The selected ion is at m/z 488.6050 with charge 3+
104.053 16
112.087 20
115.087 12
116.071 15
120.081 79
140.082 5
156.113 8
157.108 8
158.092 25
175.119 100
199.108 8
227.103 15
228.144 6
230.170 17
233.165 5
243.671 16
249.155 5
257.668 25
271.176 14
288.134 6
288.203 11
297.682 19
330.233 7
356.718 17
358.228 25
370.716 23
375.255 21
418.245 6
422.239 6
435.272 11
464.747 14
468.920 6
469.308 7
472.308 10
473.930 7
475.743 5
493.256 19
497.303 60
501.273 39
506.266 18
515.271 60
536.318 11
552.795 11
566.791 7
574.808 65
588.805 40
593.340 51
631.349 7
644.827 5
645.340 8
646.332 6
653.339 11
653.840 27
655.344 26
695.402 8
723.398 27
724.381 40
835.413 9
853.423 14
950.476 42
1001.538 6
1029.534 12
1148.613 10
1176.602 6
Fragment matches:
- y1, 175.119
- y2, 288.203
- y3, 435.272
- y4, 536.318
- y5, 593.340
- y6, 724.381
- y7, 853.423
- y8, 950.476
- y8++, 475.743
- b1, 358.228
- b2++, 257.668
- b4++, 370.716
- b6++, 464.747
- b7, 1029.534
- b7++, 515.271
- b8, 1176.602
- b8++, 588.805
- b9++, 645.340
- y1-H2O, 157.108
- y1-NH3, 158.092
- y2-NH3, 271.176
- y3-NH3, 418.245
- y7-H2O, 835.413
- b2-NH3, 497.303
- b2-NH3++, 249.155
- b3-NH3++, 297.682
- b4-NH3, 723.398
- b7-H2O++, 506.266
- a1, 330.233
- a7, 1001.538
- a8, 1148.613
- int. PE-CO, 199.108
- int. PE, 227.103
- imm M, 104.053
- imm R-NH3, 112.087
- imm F, 120.081
- cleaved tag, 230.170
Ranking:
- [+229.1629]-QRPEMGTFLR, probability 99%
Chemical formula: C61[13C]4H107N18[15N]O17S; Calculated monoisotopic mass: 1462.7918 Da; Matched intensity: 70%; Backbone bonds with an ion: 9 of 9; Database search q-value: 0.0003; Protein's organism: Rattus norvegicus

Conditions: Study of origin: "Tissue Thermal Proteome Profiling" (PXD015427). Sample source (organism): Rattus norvegicus. Enzyme: trypsin. Instrument and fragmentation method: Q Exactive, HCD.